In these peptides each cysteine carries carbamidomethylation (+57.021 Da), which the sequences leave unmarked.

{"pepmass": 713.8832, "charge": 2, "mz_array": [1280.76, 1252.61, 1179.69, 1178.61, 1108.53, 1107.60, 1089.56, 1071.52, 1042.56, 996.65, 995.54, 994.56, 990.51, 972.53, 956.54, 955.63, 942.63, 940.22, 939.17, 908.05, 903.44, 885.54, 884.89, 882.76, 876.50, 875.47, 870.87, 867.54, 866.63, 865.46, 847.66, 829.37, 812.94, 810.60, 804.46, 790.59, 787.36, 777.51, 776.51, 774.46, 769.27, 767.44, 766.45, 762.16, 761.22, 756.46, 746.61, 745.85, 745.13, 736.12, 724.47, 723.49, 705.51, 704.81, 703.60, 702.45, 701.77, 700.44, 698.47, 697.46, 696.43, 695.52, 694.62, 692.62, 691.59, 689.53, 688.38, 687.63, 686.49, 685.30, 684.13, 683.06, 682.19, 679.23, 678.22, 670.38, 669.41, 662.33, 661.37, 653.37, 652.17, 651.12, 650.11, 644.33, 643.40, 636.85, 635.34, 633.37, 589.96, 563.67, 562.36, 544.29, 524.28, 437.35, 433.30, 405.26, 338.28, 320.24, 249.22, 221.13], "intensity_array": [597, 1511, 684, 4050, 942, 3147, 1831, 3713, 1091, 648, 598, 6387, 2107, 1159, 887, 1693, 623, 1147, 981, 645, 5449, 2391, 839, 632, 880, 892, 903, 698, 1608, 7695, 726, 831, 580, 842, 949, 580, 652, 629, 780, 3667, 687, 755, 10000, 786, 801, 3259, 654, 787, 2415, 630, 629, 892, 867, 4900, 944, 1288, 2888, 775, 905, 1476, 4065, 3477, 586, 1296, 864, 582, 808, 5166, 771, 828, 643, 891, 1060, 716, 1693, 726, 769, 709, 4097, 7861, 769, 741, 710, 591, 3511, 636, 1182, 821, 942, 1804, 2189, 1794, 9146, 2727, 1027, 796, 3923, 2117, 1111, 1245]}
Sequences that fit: {"TFALEVLESVYR": "firm, 99%"}
Modified residues: none | Precursor mass error: +1.0 ppm | Matched intensity: 61% | Bonds covered: 10 of 11 | Observed mass: 1425.752 Da
Peaks accounted for: [(338.28, "y2"), (437.35, "y3"), (524.28, "y4"), (653.37, "y5"), (766.45, "y6"), (865.46, "y7"), (994.56, "y8"), (1107.60, "y9"), (1178.61, "y10"), (589.96, "y10^2"), (249.22, "b2"), (433.30, "b4"), (562.36, "b5"), (661.37, "b6"), (774.46, "b7"), (903.44, "b8"), (990.51, "b9"), (1089.56, "b10"), (1252.61, "b11"), (635.34, "y5-18"), (544.29, "b5-18"), (643.40, "b6-18"), (756.46, "b7-18"), (885.54, "b8-18"), (972.53, "b9-18"), (221.13, "a2"), (405.26, "a4"), (633.37, "a6"), (875.47, "a8"), (320.24, "b3 or y2-18"), (704.81, "precursor-18^2"), (644.33, "b6-18 M+1"), (662.33, "b6 M+1"), (767.44, "y6 M+1"), (866.63, "y7 M+1"), (995.54, "y8 M+1"), (1108.53, "y9 M+1"), (1179.69, "y10 M+1")]

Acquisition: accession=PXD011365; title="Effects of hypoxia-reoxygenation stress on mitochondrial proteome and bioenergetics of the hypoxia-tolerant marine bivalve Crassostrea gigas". The material is from Magallana gigas. enzyme=trypsin. Fragment m/z values are accurate only to about 0.5.